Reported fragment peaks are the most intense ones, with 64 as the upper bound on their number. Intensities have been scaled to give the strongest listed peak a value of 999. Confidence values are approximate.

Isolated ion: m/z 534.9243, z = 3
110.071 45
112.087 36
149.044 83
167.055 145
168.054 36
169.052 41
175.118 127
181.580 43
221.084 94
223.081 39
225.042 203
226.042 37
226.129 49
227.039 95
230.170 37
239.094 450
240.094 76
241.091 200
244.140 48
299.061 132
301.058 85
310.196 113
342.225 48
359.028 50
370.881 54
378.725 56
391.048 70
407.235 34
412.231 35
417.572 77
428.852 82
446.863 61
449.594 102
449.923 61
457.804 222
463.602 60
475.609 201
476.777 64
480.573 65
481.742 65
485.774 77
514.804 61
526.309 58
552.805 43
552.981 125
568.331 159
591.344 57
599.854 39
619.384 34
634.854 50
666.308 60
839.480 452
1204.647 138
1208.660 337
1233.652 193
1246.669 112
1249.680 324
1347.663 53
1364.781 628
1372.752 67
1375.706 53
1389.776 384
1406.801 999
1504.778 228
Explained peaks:
175.118 → y1
666.308 → y5
619.384 → b3
310.196 → b3 2+
378.725 → b4 2+
244.140 → y2-H3PO4
568.331 → y5-H3PO4
839.480 → b5-H3PO4
110.071 → Imm-H
112.087 → Imm-R-NH3
Proposed sequence: (tmtpro)-SARHT(ph)PARS(ph)R
Conf.: 0.90
Chemical formula: C53[13C]7H106N22[15N]2O23P2; Monoisotopic mass: 1601.7513 Da; Precursor mass error: -0.2 ppm; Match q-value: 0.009; Source protein: Transformer-2 protein homolog beta (Tra2b, P62996); Taxon: Mus musculus

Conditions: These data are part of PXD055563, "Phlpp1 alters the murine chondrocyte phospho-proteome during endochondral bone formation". The material is from Mus musculus. Recorded for this sample: material: chondrocytes; extract: phosphopeptide enriched (Fe-NTA); fraction: 09. Digestion: trypsin. MS instrument: Orbitrap Fusion Lumos.